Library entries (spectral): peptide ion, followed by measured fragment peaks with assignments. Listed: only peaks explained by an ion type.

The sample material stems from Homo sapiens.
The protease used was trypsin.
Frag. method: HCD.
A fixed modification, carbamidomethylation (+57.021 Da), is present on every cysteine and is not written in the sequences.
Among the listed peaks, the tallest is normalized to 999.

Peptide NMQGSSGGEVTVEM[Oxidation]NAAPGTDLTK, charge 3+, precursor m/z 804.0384
101.0720 131 immonium Q
129.1030 89 y1-H2O
130.0871 49 y1-NH3
147.1138 112 y1
173.1298 51 internal VT-CO
201.1250 78 internal VT
218.0971 137 a2
246.0924 112 b2
248.1626 57 y2
259.0768 54 internal EM[Oxidation]-H2O
262.0878 67 internal M[Oxidation]N
277.0878 50 internal EM[Oxidation]
333.1263 52 internal M[Oxidation]NA
361.2473 51 y3
366.2026 121 y7^2
371.1583 92 internal PGTD
374.1529 91 b3
391.1314 45 internal EM[Oxidation]N
484.2447 67 internal PGTDL
634.3450 80 y6
713.3894 67 y7-H2O
731.3979 999 y7
802.4363 382 y8
848.3295 77 b9
873.4739 106 y9
947.4021 67 b10
987.5161 144 y10
1030.4390 76 b11-H2O
1134.5575 70 y11
1263.6055 109 y12
Confidence: firm, 99%